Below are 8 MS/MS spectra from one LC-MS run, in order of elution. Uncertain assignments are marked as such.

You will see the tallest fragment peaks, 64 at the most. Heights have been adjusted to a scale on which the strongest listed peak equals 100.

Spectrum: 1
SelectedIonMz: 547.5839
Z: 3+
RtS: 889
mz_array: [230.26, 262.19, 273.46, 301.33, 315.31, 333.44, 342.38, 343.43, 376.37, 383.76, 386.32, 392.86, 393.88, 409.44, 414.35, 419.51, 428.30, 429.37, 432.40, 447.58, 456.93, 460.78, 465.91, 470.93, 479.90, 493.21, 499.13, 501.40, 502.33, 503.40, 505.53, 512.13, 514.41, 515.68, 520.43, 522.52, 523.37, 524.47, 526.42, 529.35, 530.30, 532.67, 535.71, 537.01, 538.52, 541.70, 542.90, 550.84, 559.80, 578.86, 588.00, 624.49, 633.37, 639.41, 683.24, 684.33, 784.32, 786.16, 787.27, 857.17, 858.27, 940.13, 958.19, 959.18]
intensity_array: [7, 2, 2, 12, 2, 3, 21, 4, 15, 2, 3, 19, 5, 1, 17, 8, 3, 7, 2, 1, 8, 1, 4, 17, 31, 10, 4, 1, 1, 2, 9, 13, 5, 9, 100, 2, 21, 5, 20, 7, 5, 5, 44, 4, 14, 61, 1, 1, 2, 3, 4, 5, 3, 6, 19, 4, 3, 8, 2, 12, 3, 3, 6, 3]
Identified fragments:
m/z 541.70: prec-H2O+++
m/z 479.90: b6++
m/z 342.38: y3++
m/z 523.37: y2+
m/z 392.86: y4++
m/z 683.24: y3+
m/z 470.93: b6-H2O++
m/z 376.37: y1+
m/z 857.17: b5+
m/z 786.16: b4+
m/z 958.19: b6+
m/z 524.47: y2+ isotope
m/z 684.33: y3+ isotope
m/z 428.30: y5++
m/z 858.27: b5+ isotope
m/z 784.32: y4+
m/z 633.37: b8++
m/z 959.18: b6+ isotope
m/z 787.27: b4+ isotope
Peptide: [TMT6plex]-YDDM[Dioxidation]ATC[Carbamidomethyl]M[Oxidation]K[TMT6plex], probability 85%; else another sequence or form, probability 15%

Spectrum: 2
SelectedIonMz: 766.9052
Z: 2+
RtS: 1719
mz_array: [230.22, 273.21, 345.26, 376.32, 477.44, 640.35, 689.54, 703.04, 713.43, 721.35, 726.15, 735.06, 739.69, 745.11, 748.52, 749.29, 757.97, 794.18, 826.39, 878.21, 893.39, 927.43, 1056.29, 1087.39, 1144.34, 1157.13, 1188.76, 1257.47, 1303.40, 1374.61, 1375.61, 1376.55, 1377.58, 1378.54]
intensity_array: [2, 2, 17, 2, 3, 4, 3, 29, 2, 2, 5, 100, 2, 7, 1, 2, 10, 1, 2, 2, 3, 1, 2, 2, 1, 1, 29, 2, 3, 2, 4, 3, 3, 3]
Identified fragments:
m/z 1188.76: y8+
m/z 345.26: b1+
m/z 757.97: prec-H2O++
m/z 640.35: y3+
m/z 477.44: y2+
m/z 689.54: b4-H2O+
m/z 893.39: b6+
m/z 376.32: y1+
Peptide: [TMT6plex]-N[Deamidated]TC[Carbamidomethyl]TSVYTK[TMT6plex], probability 99%

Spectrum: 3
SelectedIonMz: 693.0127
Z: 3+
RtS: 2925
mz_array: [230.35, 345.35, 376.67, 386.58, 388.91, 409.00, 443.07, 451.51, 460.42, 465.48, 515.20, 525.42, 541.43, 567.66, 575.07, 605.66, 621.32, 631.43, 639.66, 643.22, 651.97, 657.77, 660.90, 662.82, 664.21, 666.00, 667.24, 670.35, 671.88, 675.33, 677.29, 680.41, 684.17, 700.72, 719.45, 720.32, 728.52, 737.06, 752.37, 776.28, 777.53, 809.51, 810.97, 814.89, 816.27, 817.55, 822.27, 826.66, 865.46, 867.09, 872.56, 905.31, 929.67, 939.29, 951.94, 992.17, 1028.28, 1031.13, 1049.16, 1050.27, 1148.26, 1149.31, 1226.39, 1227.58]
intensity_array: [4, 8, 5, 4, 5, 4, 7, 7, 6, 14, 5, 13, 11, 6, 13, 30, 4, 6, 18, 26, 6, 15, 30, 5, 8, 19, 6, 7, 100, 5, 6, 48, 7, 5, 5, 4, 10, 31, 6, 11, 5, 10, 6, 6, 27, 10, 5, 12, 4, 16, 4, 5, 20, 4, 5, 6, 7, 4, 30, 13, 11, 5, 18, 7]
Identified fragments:
m/z 737.06: y13++
m/z 1049.16: y9+
m/z 816.27: b5+
m/z 867.09: b13++
m/z 1050.27: y9+ isotope
m/z 525.42: y9++
m/z 575.07: y10++
m/z 1148.26: y10+
m/z 776.28: y6+
m/z 809.51: b12++
m/z 1028.28: b7+
m/z 684.17: b4-H2O+
m/z 631.43: y11++
m/z 1149.31: y10+ isotope
m/z 951.94: b15++
m/z 905.31: y7+
Peptide: [TMT6plex]-IM[Oxidation]DPNIVGSEH[Oxidation]YDVAR, probability 45%; else another sequence or form, probability 55%

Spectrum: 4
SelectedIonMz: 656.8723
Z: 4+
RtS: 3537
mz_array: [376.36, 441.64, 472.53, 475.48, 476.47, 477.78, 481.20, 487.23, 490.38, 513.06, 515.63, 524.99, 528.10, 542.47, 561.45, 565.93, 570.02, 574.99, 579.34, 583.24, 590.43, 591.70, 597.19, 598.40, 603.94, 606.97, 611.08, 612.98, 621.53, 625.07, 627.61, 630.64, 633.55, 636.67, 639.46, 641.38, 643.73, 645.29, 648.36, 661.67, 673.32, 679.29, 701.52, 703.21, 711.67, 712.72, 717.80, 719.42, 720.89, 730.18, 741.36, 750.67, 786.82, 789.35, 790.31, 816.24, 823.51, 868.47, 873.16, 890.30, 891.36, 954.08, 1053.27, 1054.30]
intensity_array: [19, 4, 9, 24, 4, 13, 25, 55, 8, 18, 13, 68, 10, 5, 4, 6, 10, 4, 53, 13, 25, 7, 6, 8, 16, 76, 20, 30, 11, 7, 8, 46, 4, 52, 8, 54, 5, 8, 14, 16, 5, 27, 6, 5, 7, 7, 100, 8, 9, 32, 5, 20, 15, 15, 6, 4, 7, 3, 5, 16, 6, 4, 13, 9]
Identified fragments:
m/z 717.80: b15+++
m/z 524.99: b10+++
m/z 487.23: b9+++
m/z 579.34: b11+++
m/z 636.67: b13+++
m/z 730.18: b9++
m/z 612.98: b12+++
m/z 679.29: b14+++
m/z 590.43: y3+
m/z 475.48: y2+
m/z 750.67: b16+++
m/z 611.08: b7++
m/z 376.36: y1+
m/z 661.67: b8++
m/z 890.30: y6+
m/z 789.35: y5+
m/z 786.82: b10++
m/z 720.89: b9-H2O++
m/z 891.36: y6+ isotope
m/z 790.31: y5+ isotope
m/z 561.45: b6++
m/z 954.08: b13++
m/z 476.47: y2+ isotope
Peptide: [TMT6plex]-K[TMT6plex]GSYNP[Oxidation]VTHIYTAQDVK[TMT6plex], probability 50%; else another sequence or form, probability 50%

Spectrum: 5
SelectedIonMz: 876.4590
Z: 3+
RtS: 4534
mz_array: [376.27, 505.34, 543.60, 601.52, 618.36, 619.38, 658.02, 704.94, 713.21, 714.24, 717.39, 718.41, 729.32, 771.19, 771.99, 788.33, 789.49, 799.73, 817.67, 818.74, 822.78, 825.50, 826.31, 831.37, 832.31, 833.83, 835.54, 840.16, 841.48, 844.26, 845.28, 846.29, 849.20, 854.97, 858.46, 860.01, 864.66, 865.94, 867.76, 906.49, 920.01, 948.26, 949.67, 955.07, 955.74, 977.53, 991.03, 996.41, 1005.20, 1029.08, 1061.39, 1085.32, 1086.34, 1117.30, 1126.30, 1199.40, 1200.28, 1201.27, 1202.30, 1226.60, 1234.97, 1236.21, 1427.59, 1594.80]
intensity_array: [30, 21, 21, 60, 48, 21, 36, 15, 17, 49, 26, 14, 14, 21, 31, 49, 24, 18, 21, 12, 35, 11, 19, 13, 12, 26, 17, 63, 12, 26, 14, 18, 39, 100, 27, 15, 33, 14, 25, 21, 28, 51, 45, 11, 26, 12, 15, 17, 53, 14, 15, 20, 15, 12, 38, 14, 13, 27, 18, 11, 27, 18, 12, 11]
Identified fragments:
m/z 840.16: b12++
m/z 601.52: b8++ or b3+
m/z 1005.20: b15++
m/z 948.26: y6+
m/z 714.24: b10++
m/z 788.33: y5+
m/z 618.36: y3+
m/z 949.67: y14++
m/z 1126.30: b17++
m/z 658.02: b9++
m/z 376.27: y1+
m/z 920.01: b13++
m/z 717.39: y4+
m/z 955.74: b14++
m/z 789.49: y5+ isotope
m/z 771.19: y11++ or b11++
m/z 543.60: b7++ or y7++
m/z 505.34: y2+
m/z 619.38: y3+ isotope
m/z 1085.32: y7+
m/z 799.73: y12++
m/z 1061.39: b16++
m/z 729.32: b4+
m/z 718.41: y4+ isotope
m/z 1199.40: y8+
m/z 1200.28: y8+ isotope
m/z 1427.59: b10+
Peptide: [TMT6plex]-ENQQHYGDLLNHC[Carbamidomethyl]AVLEK[TMT6plex] as its M+1 isotope, probability 99%

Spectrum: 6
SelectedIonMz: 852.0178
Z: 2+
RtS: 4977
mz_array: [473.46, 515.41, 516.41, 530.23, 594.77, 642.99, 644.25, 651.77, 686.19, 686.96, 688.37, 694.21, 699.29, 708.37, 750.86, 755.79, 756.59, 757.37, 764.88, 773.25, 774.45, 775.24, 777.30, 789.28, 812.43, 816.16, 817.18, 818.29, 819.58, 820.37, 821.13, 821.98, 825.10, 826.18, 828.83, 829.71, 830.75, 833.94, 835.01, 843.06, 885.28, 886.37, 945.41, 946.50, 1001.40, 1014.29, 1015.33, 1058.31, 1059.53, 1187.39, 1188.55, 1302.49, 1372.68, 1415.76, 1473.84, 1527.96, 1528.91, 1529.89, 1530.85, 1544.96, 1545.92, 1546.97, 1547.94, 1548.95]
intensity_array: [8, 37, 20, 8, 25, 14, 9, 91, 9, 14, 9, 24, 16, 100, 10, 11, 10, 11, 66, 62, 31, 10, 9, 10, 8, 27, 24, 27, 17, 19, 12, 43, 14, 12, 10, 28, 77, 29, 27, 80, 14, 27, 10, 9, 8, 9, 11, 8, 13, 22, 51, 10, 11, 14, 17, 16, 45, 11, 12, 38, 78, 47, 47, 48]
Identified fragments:
m/z 708.37: b8++
m/z 651.77: b7++
m/z 843.06: prec-H2O++
m/z 764.88: b9++
m/z 1188.55: b6+
m/z 1528.91: b9+
m/z 515.41: y4+
m/z 886.37: y7+
m/z 1415.76: b8+
m/z 686.96: y9++
m/z 1059.53: b5+
m/z 1372.68: y9+
m/z 1015.33: y8+
m/z 757.37: y6+
m/z 1529.89: b9+ isotope
m/z 789.28: a3+
m/z 1302.49: b7+
m/z 644.25: y5+
m/z 688.37: b2+
Peptide: [TMT6plex]-TK[TMT6plex]EQ[Deamidated]IENLLR, probability 75%; else [TMT6plex]-TK[TMT6plex]EQIENLLR as its M+1 isotope, probability 10%
The extra dalton could be deamidation or an isotope peak.

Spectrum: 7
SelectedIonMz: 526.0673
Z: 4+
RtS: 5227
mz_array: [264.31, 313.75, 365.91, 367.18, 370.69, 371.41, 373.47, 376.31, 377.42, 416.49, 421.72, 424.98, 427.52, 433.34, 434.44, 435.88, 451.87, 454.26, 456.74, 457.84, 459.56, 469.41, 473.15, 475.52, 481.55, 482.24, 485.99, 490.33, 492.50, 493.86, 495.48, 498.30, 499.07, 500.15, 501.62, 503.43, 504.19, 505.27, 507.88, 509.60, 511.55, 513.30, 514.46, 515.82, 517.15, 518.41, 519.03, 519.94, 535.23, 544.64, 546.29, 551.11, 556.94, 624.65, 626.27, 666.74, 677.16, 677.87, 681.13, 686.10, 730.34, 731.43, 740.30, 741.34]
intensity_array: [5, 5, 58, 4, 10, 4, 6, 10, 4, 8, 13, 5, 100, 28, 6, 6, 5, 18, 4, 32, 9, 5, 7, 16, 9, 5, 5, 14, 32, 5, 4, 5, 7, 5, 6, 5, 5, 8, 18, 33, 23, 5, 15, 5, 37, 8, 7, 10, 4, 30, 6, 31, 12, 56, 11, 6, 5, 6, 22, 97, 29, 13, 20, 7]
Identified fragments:
m/z 427.52: b6++
m/z 686.10: b8++
m/z 365.91: y5++
m/z 624.65: y7++
m/z 492.50: y9+++
m/z 730.34: y5+
m/z 433.34: y2+
m/z 681.13: y8++
m/z 740.30: b5+
m/z 454.26: y8+++
m/z 731.43: y5+ isotope
m/z 626.27: b4+
m/z 376.31: y1+
m/z 741.34: b5+ isotope
m/z 546.29: y3+
m/z 434.44: y2+ isotope
Peptide: [TMT6plex]-EAPVNLC[Carbamidomethyl]K[TMT6plex]PSLGK[TMT6plex] as its M+1 isotope, probability 99%

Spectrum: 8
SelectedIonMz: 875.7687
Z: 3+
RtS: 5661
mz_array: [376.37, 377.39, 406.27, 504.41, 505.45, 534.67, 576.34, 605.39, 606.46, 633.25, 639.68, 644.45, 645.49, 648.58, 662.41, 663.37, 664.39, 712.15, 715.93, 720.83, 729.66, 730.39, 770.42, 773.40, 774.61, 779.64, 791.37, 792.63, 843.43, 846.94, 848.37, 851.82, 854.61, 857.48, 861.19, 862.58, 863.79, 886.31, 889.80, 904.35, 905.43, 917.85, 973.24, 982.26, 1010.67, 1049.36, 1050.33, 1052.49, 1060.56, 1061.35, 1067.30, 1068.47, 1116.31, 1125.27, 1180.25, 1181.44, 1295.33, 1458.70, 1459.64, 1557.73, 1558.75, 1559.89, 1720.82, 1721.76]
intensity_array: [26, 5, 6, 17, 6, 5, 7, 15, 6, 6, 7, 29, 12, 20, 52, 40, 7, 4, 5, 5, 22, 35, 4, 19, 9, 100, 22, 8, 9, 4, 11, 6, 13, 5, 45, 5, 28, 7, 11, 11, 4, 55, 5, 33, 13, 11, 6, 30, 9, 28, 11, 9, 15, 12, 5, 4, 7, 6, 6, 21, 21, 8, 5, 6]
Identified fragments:
m/z 779.64: b11++
m/z 917.85: b13++
m/z 662.41: y4+
m/z 861.19: b12++
m/z 982.26: b14++
m/z 1052.49: b7+
m/z 644.45: y4-H2O+
m/z 1061.35: b16++
m/z 376.37: y1+
m/z 791.37: y5+
m/z 729.66: b10++
m/z 1558.75: b11+ isotope
m/z 1557.73: b11+
m/z 648.58: b9++
m/z 773.40: y5-H2O+
m/z 504.41: y2+
m/z 605.39: y3+
m/z 1116.31: b17-H2O++ or y17-NH3++
m/z 1010.67: b15++
m/z 1125.27: b17++
m/z 645.49: y4-H2O+ isotope
m/z 1060.56: y16++
m/z 576.34: b3+
m/z 851.82: b12-H2O++
m/z 1458.70: b10+
m/z 606.46: y3+ isotope
m/z 1459.64: b10+ isotope
m/z 505.45: y2+ isotope
m/z 1721.76: b12+ isotope
m/z 720.83: b10-H2O++
m/z 1720.82: b12+
m/z 377.39: y1+ isotope
m/z 770.42: b11-H2O++
Peptide: [TMT6plex]-M[Oxidation]QASPEYQDYVYLEGTQK[TMT6plex] as its M+1 isotope, probability 85%; else another sequence or form, probability 15%

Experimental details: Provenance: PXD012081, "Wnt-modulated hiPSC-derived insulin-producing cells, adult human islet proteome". Sample: Homo sapiens. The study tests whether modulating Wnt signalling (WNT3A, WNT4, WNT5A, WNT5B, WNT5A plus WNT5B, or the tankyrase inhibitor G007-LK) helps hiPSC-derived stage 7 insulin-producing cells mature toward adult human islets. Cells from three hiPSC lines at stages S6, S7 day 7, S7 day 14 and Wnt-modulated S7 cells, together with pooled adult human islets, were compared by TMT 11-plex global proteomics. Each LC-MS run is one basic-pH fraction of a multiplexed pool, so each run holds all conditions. The digesting enzyme was trypsin. Mass spectrometer Orbitrap Fusion, fragmentation CID. Low-resolution MS/MS; allow 0.5 m/z on fragment masses.